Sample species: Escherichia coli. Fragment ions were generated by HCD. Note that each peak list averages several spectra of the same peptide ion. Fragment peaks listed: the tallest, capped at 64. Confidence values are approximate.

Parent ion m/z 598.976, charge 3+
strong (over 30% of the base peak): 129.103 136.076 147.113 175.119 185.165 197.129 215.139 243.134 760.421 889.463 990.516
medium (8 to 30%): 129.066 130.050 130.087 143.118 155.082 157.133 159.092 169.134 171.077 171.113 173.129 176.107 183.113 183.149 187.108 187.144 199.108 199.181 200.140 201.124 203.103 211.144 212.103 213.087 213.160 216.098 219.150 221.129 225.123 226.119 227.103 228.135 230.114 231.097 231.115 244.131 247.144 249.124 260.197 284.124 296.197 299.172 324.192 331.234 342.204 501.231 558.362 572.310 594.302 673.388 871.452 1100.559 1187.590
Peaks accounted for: internal-GA 129.066 | y1-18 129.103 | y1-17 130.087 | y1 147.113 | internal-IV-28 185.165 | internal-NL-28 200.140 | internal-TE-28 203.103 | internal-GAT-18 212.103 | internal-TE-18 213.087 | internal-IV 213.160 | a2 215.139 | internal-SGA 216.098 | internal-VF-28 219.150 | internal-FT-28 221.129 | b2-18 225.123 | internal-NL 228.135 | internal-GAT 230.114 | internal-TE 231.097 | internal-FT-18 231.115 | b2 243.134 | internal-VF 247.144 | internal-FT 249.124 | y2 260.197 | internal-NLA 299.172 | b3-18 324.192 | y3 331.234 | b3 342.204 | y5 558.362 | b5-18 572.310 | y12-18^2+ 594.302 | y6 673.388 | y7 760.421 | y8-18 871.452 | y8 889.463 | y9 990.516 | y11-18 1100.559 | y12-18 1187.590
Hits:
1. EIVFTSGATESDNLAIK	0.99
Theoretical neutral mass: 1793.9047 Da | Explained intensity: 66% | Cleavages seen: 10 of 16 | Protein match: Cysteine desulfurase IscS (iscS, P0A6B7) | Location: 68-84 | Residues whose order the peaks leave open: E1-I2, F4-A8, N13-L14